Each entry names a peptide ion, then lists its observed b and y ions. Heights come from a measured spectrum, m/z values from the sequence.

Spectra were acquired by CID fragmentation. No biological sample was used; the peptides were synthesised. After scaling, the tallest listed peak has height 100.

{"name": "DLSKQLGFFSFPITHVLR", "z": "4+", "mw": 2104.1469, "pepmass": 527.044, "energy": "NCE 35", "mz": [175.12,175.45,194.14,209.13,229.12,246.83,279.18,286.66,288.20,313.19,316.15,328.20,343.20,371.71,387.27,406.23,418.26,444.25,445.24,474.26,491.80,511.96,518.78,524.33,535.31,554.64,562.29,572.30,573.63,606.66,608.85,625.38,626.35,635.83,644.35,682.38,684.35,685.39,710.89,738.46,740.90,742.41,767.43,791.42,831.46,835.51,889.48,895.51,909.48,982.58,995.57,1036.55,1123.58,1270.65], "i": [1,1,1,1,8,1,1,1,1,1,1,1,1,4,1,35,28,1,15,4,14,4,18,1,41,2,3,2,1,1,29,3,100,4,1,17,1,3,8,1,1,9,1,1,1,4,11,1,1,1,1,1,1,1], "label": ["y1+","y4+++","y3++","y5+++","b2+","y6+++","y7+++","b5++","y2+","y5++","b3+","y8+++","b6++","b7++","y3+","y10+++","y7++","b4+","b8++","y12+++","y8++","y13+++","b9++","y4+","y9++","y14+++","b10++","b5+","b15+++","b16+++","y10++","y5+","y16+++","b11++","b17+++","y11++","b12++","b6+","y12++","y6+","b13++","b7+","y13++","b14++","y14++","y7+","b8+","y15++","b16++","y8+","y17++","b9+","b10+","b11+"]}

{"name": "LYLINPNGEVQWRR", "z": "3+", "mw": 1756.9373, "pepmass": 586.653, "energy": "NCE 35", "mz": [175.12,277.15,323.18,331.22,390.24,437.24,465.75,503.32,522.77,571.30,617.37,628.32,645.36,684.86,741.40,744.43,792.42,822.93,828.46,885.48,930.49,1014.53,1044.53], "i": [1,12,1,1,8,1,1,3,1,20,3,26,1,34,100,1,1,10,1,2,1,1,1], "label": ["y1+","b2+","y4++","y2+","b3+","y6++","y7++","b4+","y8++","y9++","b5+","y10++","y4+","y11++","y12++","y5+","b13++","y13++","b7+","b8+","y7+","b9+","y8+"]}

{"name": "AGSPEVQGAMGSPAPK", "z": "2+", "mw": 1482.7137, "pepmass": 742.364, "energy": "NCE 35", "mz": [216.10,244.17,313.15,315.20,408.21,412.26,442.19,472.24,499.29,521.77,541.26,556.31,586.29,634.82,669.32,678.33,687.35,706.85,726.34,758.39,797.38,815.41,928.42,943.47,985.44,1042.54,1072.47,1169.53,1171.58,1240.56,1268.63,1355.66,1412.68], "i": [1,5,1,1,1,10,3,1,9,1,9,17,1,100,33,20,15,1,2,5,6,34,8,30,5,12,8,1,2,9,2,1,1], "label": ["b3+","y2+","b4+","y3+","y9++","y4+","b5+","y10++","y5+","y11++","b6+","y6+","y12++","y13++","b7+","y14++","y7+","y15++","b8+","y8+","b9+","y9+","b10+","y10+","b11+","y11+","b12+","b13+","y12+","b14+","y13+","y14+","y15+"]}

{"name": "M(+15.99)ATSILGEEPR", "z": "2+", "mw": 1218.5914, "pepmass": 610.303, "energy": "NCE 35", "mz": [175.12,219.08,272.17,294.14,320.13,350.68,401.21,407.16,407.23,501.27,520.24,530.26,536.79,587.28,633.33,690.35,700.36,813.45,819.39,900.48,948.43,1001.53,1045.49,1072.56], "i": [1,18,24,1,11,1,27,5,5,2,16,12,1,100,22,3,83,16,13,37,15,24,1,7], "label": ["y1+","b2+","y2+","y5++","b3+","y6++","y3+","b4+","y7++","y9++","b5+","y4+","y10++","y5+","b6+","b7+","y6+","y7+","b8+","y8+","b9+","y9+","b10+","y10+"]}

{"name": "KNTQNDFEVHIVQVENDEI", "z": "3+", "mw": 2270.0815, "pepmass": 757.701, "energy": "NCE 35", "mz": [243.15,261.14,344.19,351.16,376.17,472.25,489.22,490.21,586.29,598.30,607.28,619.26,647.84,663.83,701.32,712.36,713.36,718.33,777.39,826.92,843.40,846.38,848.39,891.44,900.43,945.45,948.47,977.43,1005.98,1014.98,1058.54,1070.50,1072.00,1076.50,1195.60,1213.56,1294.66,1326.64,1425.71], "i": [3,4,2,2,3,8,4,7,6,10,11,20,4,45,22,10,60,15,38,100,2,10,5,63,3,3,29,4,50,8,4,58,22,3,1,4,1,1,1], "label": ["b2+","y2+","b3+","b6++","y3+","b4+","b8++","y4+","b5+","y10++","b10++","y5+","y11++","b11++","b6+","y12++","b12++","y6+","b13++","b14++","y14++","y7+","b7+","b15++","y15++","y8+","b16++","b8+","b17++","y17++","y9+","b18++","y18++","b9+","y10+","b10+","y11+","b11+","b12+"]}

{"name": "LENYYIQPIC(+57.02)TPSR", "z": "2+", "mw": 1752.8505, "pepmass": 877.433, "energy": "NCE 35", "mz": [262.15,357.18,359.20,460.25,520.24,536.28,617.82,620.28,683.30,699.35,733.37,756.37,796.39,830.42,924.45,958.48,1021.50,1071.56,1134.58,1234.62,1294.61,1395.66,1397.69,1492.71,1511.73,1579.75], "i": [1,2,6,9,4,1,3,12,13,4,4,7,25,100,31,51,2,21,7,16,6,6,3,2,1,2], "label": ["y2+","b3+","y3+","y4+","b4+","y9++","y10++","y5+","b5+","y11++","y6+","y12++","b6+","y7+","b7+","y8+","b8+","y9+","b9+","y10+","b10+","b11+","y11+","b12+","y12+","b13+"]}

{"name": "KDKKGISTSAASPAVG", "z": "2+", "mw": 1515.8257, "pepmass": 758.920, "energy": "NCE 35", "mz": [244.13,343.20,372.22,430.23,473.27,500.32,501.27,508.79,544.31,557.34,572.30,573.31,636.35,637.36,659.34,670.42,671.87,694.87,721.40,847.42,858.50,945.54,960.50,1016.57,1017.52,1087.61,1145.62,1174.64,1271.70,1273.71,1342.73,1388.74], "i": [1,7,2,4,1,3,2,1,1,1,1,1,2,12,1,9,30,11,100,2,2,2,1,3,2,8,3,19,1,4,1,1], "label": ["b2+","y4+","b3+","y5+","b9++","b4+","y6+","b10++","b11++","b5+","y7+","y13++","b13++","y14++","y8+","b6+","b14++","y15++","b15++","y10+","b8+","b9+","y11+","b10+","y12+","b11+","y13+","b12+","b13+","y14+","b14+","y15+"]}

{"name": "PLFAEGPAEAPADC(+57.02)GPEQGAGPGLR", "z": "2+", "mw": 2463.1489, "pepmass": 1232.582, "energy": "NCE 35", "mz": [345.22,358.21,429.25,442.28,499.30,558.29,570.34,615.31,627.36,712.37,741.34,755.42,776.86,783.40,841.38,876.90,884.46,912.45,925.43,953.94,981.51,983.48,1018.46,1038.53,1053.98,1080.54,1127.51,1151.57,1184.06,1198.56,1266.60,1313.59,1384.63,1426.63,1481.68,1483.65,1552.72,1681.76,1709.75,1752.80,1837.81,1849.85,1894.83,1906.87,1965.86], "i": [1,1,3,2,7,7,2,4,7,1,4,8,2,5,2,2,2,19,5,9,7,35,2,12,8,2,5,6,1,32,12,12,3,4,100,3,50,8,4,2,6,16,1,18,6], "label": ["y3+","b3+","b4+","y4+","y5+","b5+","y6+","b6+","y7+","b7+","y15++","y8+","y16++","b8+","y17++","y18++","y9+","b9+","y19++","y20++","y10+","b10+","y21++","y11+","y22++","b11+","y23++","b12+","y24++","y12+","b13+","y13+","y14+","b14+","y15+","b15+","y16+","y17+","b17+","y18+","b18+","y19+","b19+","y20+","b20+"]}

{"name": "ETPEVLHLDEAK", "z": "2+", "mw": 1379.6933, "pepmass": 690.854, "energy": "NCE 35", "mz": [218.15,231.10,328.15,347.19,403.71,413.23,457.19,460.25,462.22,462.76,527.28,556.26,575.81,582.28,617.80,626.33,669.35,712.36,806.40,825.45,919.49,924.51,1034.52,1053.56,1150.61,1163.56,1234.59,1251.66], "i": [3,1,1,3,1,1,1,1,5,5,1,2,100,1,2,8,3,17,2,17,2,7,4,2,11,7,3,1], "label": ["y2+","b2+","b3+","y3+","b7++","y7++","b4+","b8++","y4+","y8++","y9++","b5+","y10++","b10++","b11++","y11++","b6+","y6+","b7+","y7+","b8+","y8+","b9+","y9+","y10+","b10+","b11+","y11+"]}

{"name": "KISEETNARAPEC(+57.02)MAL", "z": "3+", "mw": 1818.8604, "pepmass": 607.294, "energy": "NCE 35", "mz": [203.14,242.19,294.16,329.22,334.18,437.22,458.26,474.23,494.21,509.74,515.27,550.79,566.77,587.30,599.31,617.29,623.25,663.84,688.35,720.31,743.85,746.33,791.34,802.39,809.37,844.89,873.43,947.44,1018.48,1029.53,1100.57,1326.66], "i": [3,1,1,1,1,1,1,1,2,3,5,6,1,1,7,1,1,4,1,2,18,1,2,1,54,100,1,1,1,1,1,1], "label": ["y2+","b2+","b5++","b3+","y3+","b8++","b4+","y8++","y4+","y9++","b9++","b10++","y10++","b5+","b11++","y11++","y5+","b12++","b6+","y6+","b13++","y13++","y7+","b7+","b14++","b15++","b8+","y8+","y9+","b9+","b10+","b12+"]}

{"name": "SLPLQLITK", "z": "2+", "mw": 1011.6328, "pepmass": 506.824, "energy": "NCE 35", "mz": [147.11,201.12,248.16,298.18,358.24,361.24,406.77,411.26,463.31,474.33,539.32,602.39,652.40,715.47,765.49,812.52,866.53,925.61], "i": [1,7,3,1,1,2,100,1,1,1,1,1,2,1,4,33,1,1], "label": ["y1+","b2+","y2+","b3+","y6++","y3+","y7++","b4+","y8++","y4+","b5+","y5+","b6+","y6+","b7+","y7+","b8+","y8+"]}

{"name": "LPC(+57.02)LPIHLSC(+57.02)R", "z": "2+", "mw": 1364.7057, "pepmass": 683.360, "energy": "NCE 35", "mz": [211.14,335.15,336.67,371.17,393.21,416.23,422.18,441.73,484.26,498.28,516.29,535.27,578.29,581.31,596.30,626.82,672.32,694.40,785.41,831.45,882.46,944.54,995.55,1031.57,1155.58,1191.60,1252.63], "i": [2,2,2,32,5,1,12,12,20,8,1,11,28,4,3,80,15,3,5,6,100,7,21,1,11,2,1], "label": ["b2+","y2+","y5++","b3+","y6++","b7++","y3+","y7++","b4+","y8++","b9++","y4+","y9++","b5+","b10++","y10++","y5+","b6+","y6+","b7+","y7+","b8+","y8+","b9+","y9+","b10+","y10+"]}

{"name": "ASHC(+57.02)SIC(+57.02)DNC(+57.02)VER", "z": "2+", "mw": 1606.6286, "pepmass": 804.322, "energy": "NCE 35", "mz": [296.14,304.16,403.23,408.66,456.17,476.68,523.19,533.23,543.20,563.26,576.74,603.21,656.28,656.76,677.30,717.27,725.29,768.80,792.33,816.31,931.34,952.36,1045.38,1065.45,1152.48,1205.41,1304.48,1312.51,1433.52,1449.57,1536.60], "i": [3,3,2,1,8,1,1,1,5,4,1,1,17,17,29,1,100,19,11,3,20,41,2,16,41,2,4,34,4,1,1], "label": ["b3+","y2+","y3+","b7++","b4+","y7++","b9++","y8++","b5+","y4+","y9++","b10++","b6+","y10++","y5+","b12++","y11++","y12++","y6+","b7+","b8+","y7+","b9+","y8+","y9+","b10+","b11+","y10+","b12+","y11+","y12+"]}

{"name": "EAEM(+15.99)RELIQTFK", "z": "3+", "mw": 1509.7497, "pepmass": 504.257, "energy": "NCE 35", "mz": [147.11,198.12,201.09,262.15,294.18,317.14,318.69,330.13,375.23,381.66,395.23,438.20,439.75,477.16,494.74,517.80,523.29,558.77,591.32,609.30,633.27,636.37,655.84,682.83,691.36,749.46,762.31,875.39,878.50,988.48,1181.63], "i": [1,1,1,7,7,1,20,1,5,1,13,13,2,21,7,21,76,1,22,1,1,100,13,1,1,16,1,1,2,1,1], "label": ["y1+","y3++","b2+","y4++","y2+","b5++","y5++","b3+","y6++","b6++","y3+","b7++","y7++","b4+","b8++","y8++","y4+","b9++","y9++","b10++","b5+","y5+","y10++","b11++","y11++","y6+","b6+","b7+","y7+","b8+","y9+"]}